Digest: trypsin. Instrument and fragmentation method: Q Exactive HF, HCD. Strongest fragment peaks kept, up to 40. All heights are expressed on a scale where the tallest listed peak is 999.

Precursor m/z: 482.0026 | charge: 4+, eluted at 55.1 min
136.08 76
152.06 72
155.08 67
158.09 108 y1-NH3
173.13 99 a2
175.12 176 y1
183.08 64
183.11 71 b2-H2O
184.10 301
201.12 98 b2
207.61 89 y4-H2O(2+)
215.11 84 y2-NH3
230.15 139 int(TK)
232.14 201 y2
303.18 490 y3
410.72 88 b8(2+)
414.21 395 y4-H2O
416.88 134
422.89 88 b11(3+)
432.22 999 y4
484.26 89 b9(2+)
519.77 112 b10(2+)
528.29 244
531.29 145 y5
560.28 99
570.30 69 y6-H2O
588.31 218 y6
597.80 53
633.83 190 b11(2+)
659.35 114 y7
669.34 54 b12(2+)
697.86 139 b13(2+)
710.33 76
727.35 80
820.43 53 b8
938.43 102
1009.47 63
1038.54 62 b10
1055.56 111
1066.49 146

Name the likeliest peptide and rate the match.
VTKPEAGHFAK(+100.02)AGVEAGR
Probability: 90%

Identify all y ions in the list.
y1, y2, y3, y4, y5, y6 and y7.